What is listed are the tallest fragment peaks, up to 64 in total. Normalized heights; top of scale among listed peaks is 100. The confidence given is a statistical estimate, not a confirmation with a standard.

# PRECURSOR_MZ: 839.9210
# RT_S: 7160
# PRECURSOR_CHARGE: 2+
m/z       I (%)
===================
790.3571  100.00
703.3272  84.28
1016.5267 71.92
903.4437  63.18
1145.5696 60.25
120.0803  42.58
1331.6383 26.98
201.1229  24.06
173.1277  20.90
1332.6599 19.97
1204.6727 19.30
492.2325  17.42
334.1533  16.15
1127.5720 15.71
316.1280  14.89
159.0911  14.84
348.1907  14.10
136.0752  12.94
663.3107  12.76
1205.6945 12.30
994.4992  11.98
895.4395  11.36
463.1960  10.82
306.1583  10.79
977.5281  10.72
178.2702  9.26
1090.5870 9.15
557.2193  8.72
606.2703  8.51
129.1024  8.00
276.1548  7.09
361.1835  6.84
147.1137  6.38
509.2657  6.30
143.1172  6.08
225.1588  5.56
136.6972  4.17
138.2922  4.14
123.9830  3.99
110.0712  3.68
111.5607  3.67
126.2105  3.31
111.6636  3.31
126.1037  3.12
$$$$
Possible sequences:
1) SLFWELLSPNSEEK | fair, 75%
2) SLFWEILSPNSEEK | speculative, 25%
These differ only by I and L, which have the same mass.
Measured neutral mass: 1677.827 Da
Explained peaks (best match): 120.0803 [imm F], 129.1024 [y1-H2O], 147.1137 [y1], 159.0911 [imm W], 173.1277 [a2], 201.1229 [b2], 276.1548 [y2], 306.1583 [internal FW-CO], 316.1280 [internal WE], 334.1533 [internal FW], 348.1907 [b3], 463.1960 [internal FWE], 492.2325 [y4], 557.2193 [internal PNSEE], 606.2703 [y5], 663.3107 [b5], 703.3272 [y6], 790.3571 [y7], 903.4437 [y8], 1016.5267 [y9], 1127.5720 [y10-H2O], 1145.5696 [y10], 1331.6383 [y11]

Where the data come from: The analysed material came from Staphylococcus aureus. The digestion used trypsin. The mass spectrometer used for acquisition was Orbitrap Fusion Lumos.